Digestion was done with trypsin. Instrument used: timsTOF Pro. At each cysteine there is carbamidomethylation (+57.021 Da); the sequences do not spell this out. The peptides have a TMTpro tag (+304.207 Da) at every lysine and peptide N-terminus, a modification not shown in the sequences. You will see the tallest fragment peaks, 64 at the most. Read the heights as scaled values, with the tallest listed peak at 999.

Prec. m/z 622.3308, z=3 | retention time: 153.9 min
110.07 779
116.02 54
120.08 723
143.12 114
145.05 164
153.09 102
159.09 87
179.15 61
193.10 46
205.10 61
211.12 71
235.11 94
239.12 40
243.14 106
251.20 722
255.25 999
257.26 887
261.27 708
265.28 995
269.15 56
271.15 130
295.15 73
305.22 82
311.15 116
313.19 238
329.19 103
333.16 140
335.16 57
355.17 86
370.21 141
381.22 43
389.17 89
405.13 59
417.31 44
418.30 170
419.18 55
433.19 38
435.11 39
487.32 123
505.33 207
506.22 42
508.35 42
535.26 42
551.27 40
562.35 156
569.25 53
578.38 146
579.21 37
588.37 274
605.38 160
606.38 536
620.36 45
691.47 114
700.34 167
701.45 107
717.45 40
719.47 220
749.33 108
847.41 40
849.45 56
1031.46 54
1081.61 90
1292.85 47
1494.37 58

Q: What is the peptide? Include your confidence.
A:
  LSTLPSDFCGLTHL (99%)

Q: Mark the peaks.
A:
370.21  y3
700.34  y6
847.41  y7
418.30  b1
505.33  b2
606.38  b3
719.47  b4
1031.46  y9-H2O
487.32  b2-H2O
588.37  b3-H2O
701.45  b4-H2O
578.38  a3
691.47  a4
110.07  immonium H
120.08  immonium F

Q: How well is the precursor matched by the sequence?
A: Since the calculated m/z is 622.3315, the error works out to -1.0 ppm.